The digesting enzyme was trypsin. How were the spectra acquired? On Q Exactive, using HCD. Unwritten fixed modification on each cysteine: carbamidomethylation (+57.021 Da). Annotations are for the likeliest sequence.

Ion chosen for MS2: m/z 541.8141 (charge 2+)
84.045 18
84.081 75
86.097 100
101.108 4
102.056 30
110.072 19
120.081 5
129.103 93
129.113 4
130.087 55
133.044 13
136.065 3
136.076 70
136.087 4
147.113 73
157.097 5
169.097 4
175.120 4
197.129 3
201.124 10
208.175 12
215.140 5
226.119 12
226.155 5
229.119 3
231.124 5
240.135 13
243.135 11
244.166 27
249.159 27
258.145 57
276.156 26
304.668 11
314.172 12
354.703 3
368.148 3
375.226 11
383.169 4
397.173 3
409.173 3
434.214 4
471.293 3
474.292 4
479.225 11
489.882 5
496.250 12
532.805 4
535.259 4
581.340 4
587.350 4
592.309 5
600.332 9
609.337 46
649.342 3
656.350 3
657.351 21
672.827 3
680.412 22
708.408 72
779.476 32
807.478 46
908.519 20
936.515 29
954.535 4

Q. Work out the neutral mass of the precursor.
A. That works out to 1081.614 Da: (m/z − 1.00728) × 2.

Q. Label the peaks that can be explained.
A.
- 147.113: y1 +K
- 276.156: y2 +E
- 375.226: y3 +V
- 474.292: y4 +V
- 383.169: b3 +(pyro)-QDR
- 496.250: b4 +L
- 609.337: b5 +I
- 708.408: b6 +V
- 354.703: b6++
- 807.478: b7 +V
- 936.515: b8 +E
- 129.103: y1-H2O
- 130.087: y1-NH3
- 258.145: y2-H2O
- 479.225: b4-NH3
- 592.309: b5-NH3
- 84.045: a1
- 581.340: a5
- 680.412: a6
- 779.476: a7
- 908.519: a8
- 532.805: prec-H2O++
- 201.124: internal VE-CO
- 229.119: internal VE
- 84.081: immonium K-NH3
- 86.097: immonium L/I
- 101.108: immonium K
- 102.056: immonium E
- 129.113: immonium R

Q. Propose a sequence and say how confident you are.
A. (pyro)-QDRLIVVEK
How sure: firm, 99%

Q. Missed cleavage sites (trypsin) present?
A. Count: 1. Location: after R3.